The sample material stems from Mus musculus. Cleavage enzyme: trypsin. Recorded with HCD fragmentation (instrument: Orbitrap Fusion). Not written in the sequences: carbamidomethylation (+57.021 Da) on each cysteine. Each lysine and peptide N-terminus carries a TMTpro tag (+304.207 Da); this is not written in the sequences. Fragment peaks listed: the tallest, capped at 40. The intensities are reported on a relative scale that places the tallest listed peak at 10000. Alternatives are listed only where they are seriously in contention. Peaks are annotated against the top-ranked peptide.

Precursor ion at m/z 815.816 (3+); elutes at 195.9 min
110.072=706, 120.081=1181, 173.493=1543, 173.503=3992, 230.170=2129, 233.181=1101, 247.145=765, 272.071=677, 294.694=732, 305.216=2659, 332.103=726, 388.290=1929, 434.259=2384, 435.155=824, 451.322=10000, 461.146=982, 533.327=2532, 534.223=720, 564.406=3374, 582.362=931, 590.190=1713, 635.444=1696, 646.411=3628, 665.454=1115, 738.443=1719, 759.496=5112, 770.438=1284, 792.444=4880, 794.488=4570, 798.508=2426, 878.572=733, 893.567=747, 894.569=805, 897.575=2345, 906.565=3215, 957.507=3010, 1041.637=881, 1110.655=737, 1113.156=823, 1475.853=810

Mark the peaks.
immonium F at 120.081 | cleaved tag at 305.216 | b1 at 434.259 | y1 at 451.322 | b2 at 533.327 | b3 at 646.411 | y8-CH4SO++ at 738.443 | b4 at 759.496 | y8++ at 770.438 | y4 at 792.444 | parent-CH4SO+++ at 794.488 | a5 at 878.572 | b5 at 906.565

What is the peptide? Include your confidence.
EVLLFPAM[Oxidation]KPEDK - high, 99%

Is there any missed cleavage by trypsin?
No site was missed.

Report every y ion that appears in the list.
y1, y4 and y8.

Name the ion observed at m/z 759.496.
Ion: b4. m/z: 759.496. Corresponds to the first 4 residues (EVLL), charge 1+.